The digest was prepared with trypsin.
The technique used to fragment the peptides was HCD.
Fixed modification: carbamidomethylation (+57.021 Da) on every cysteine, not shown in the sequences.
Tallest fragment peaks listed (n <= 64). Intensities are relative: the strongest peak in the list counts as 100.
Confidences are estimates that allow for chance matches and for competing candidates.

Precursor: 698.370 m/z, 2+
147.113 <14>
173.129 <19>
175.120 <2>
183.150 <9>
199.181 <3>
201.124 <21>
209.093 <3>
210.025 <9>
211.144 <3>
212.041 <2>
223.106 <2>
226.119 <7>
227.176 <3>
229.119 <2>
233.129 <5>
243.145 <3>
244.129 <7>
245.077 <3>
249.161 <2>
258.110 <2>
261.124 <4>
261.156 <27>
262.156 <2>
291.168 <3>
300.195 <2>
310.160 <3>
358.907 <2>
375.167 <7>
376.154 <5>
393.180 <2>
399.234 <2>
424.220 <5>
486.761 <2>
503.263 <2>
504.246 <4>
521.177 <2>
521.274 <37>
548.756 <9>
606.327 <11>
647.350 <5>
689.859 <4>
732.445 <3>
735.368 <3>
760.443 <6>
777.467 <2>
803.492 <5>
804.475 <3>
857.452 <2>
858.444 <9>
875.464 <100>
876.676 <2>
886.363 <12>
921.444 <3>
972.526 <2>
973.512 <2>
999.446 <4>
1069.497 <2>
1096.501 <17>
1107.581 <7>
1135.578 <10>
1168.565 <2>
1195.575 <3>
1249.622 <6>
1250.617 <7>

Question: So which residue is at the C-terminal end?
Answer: Lysine (K).

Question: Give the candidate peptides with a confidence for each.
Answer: RLETFLDPYNK (secure)

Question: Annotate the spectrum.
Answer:
* 875.464 = b7+
* 521.274 = y4+
* 261.156 = y2+
* 147.113 = y1+
* 1135.578 = b9+
* 858.444 = b7-NH3+
* 375.167 = int. PYN
* 1250.617 = b10+ 13C
* 244.129 = y2-NH3+
* 1107.581 = a9+
* 1249.622 = b10+
* 760.443 = b6+
* 647.350 = b5+
* 424.220 = y3+
* 233.129 = int. PY-CO
* 376.154 = int. DPY
* 261.124 = int. PY
* 689.859 = parent-NH3++
* 504.246 = y4-NH3+
* 732.445 = a6+
* 243.145 = y2-H2O+
* 399.234 = b3+
* 486.761 = b8++
* 972.526 = b8+
* 857.452 = b7-H2O+
* 503.263 = y4-H2O+
* 229.119 = int. LD
Further peaks fit a co-eluting peptide: SIVPISNDEYMK (2+, m/z 698.35): b2+ 201.124, b3+ 300.195, y7+ 886.363, y8+ 999.446, y9+ 1096.501, y10+ 1195.575